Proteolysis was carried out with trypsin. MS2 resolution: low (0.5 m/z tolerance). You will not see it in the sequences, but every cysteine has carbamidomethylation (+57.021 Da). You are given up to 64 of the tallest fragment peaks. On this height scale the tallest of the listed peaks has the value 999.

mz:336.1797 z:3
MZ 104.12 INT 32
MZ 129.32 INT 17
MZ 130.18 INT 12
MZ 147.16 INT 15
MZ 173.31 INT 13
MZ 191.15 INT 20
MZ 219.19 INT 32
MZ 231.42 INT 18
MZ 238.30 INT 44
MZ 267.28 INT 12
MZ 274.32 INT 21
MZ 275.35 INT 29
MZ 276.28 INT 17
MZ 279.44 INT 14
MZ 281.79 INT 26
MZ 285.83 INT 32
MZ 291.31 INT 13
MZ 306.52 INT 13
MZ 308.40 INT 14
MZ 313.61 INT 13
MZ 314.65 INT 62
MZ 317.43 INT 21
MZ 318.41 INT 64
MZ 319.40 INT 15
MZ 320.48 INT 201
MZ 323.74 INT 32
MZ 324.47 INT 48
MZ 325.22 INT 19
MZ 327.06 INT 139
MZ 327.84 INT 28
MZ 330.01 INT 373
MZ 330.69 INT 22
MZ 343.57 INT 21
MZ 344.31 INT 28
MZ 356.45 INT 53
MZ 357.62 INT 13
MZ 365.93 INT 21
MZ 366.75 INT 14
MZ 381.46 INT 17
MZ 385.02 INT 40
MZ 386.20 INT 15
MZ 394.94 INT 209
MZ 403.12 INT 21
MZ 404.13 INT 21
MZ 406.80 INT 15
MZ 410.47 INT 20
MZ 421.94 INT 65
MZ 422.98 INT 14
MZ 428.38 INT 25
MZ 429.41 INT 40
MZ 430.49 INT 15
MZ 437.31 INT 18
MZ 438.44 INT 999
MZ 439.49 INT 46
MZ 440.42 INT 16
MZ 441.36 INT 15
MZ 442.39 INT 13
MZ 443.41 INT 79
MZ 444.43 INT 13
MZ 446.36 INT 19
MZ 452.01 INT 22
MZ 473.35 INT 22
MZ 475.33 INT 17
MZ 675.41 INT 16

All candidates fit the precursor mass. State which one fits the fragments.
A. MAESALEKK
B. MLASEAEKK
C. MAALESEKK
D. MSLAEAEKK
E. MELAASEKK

Candidate D: MSLAEAEKK.

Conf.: 99%
Peaks accounted for:
438.44 y8²⁺
394.94 y7²⁺
238.30 y4²⁺
219.19 b2
275.35 y2
404.13 y3
403.12 b4
191.15 a2